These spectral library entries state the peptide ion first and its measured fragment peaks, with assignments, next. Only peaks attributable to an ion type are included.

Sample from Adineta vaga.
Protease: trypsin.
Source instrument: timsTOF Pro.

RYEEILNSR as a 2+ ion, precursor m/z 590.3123
262.150 -> 66 "y2"
292.176 -> 31 "a2"
359.168 -> 35 "y3-17"
421.219 -> 30 "a3"
422.158 -> 45 "YEE internal"
432.188 -> 29 "b3-17"
449.214 -> 83 "b3"
550.265 -> 72 "a4"
561.231 -> 132 "b4-17"
578.258 -> 209 "b4"
581.305 -> 52 "precursor-18^2"
581.800 -> 999 "precursor-17^2"
602.366 -> 140 "y5"
663.347 -> 123 "a5"
674.319 -> 61 "b5-17"
691.345 -> 267 "b5"
731.406 -> 194 "y6"
787.396 -> 81 "b6-17"
804.425 -> 210 "b6"
842.444 -> 24 "y7-18"
860.451 -> 185 "y7"
901.430 -> 27 "b7-17"
918.453 -> 180 "b7"
977.507 -> 54 "a8"
988.476 -> 28 "b8-17"
1005.497 -> 67 "b8"
1023.514 -> 229 "y8"
Confidence: 0.99